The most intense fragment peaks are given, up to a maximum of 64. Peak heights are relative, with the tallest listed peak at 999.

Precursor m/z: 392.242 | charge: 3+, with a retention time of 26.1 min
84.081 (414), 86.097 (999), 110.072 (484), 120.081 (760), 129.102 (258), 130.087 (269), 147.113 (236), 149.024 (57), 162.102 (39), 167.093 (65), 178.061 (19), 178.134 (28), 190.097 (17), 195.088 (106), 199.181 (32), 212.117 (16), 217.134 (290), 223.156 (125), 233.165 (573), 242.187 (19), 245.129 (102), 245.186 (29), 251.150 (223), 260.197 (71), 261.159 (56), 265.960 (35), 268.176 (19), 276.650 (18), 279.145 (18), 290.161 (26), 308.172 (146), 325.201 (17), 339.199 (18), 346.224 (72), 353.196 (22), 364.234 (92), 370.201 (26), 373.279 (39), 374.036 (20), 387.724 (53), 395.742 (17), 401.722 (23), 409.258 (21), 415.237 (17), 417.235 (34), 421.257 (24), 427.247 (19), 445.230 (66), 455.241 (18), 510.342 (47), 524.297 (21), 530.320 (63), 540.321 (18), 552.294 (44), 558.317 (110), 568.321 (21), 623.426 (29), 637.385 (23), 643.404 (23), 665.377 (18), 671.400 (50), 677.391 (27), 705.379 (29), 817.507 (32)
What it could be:
* PFIGHLHLLK (0.99)
Formula: C58H91N15O11; Monoisotopic mass: 1173.7022 Da; Cleavages seen: 8 of 9; Observed mass: 1173.704 Da; Peptide ends: one end was not made by the enzyme; Order not shown by the fragments: P1-F2
Fragment assignments:
84.081,imm(K-17)
86.097,imm(L/I)
110.072,imm(H)
120.081,imm(F)
129.102,y1-18
130.087,y1-17
147.113,y1
167.093,internal GH-28
195.088,internal GH
217.134,a2
223.156,internal HL-28
233.165,internal FI-28
242.187,y2-18
245.129,b2
251.150,internal HL
260.197,y2
261.159,internal FI
276.650,b5(2+)
308.172,internal IGH
364.234,internal LHL
373.279,y3
401.722,b7(2+)
409.258,y7(2+)
415.237,b4
421.257,internal IGHL
445.230,internal GHLH
455.241,internal FIGH
510.342,y4
524.297,a5
552.294,b5
623.426,y5
637.385,a6
665.377,b6
817.507,y7

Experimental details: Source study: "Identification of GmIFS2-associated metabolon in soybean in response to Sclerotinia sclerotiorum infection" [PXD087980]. Taxon: Glycine max. Sample conditions: strain: Williams 82; material: stem; genotype: GmIFS2-YFP transgenic; treatment: Sclerotinia sclerotiorum infection; extract: anti-GFP co-immunoprecipitation. Digested with trypsin. Mass spectrometer: Q Exactive.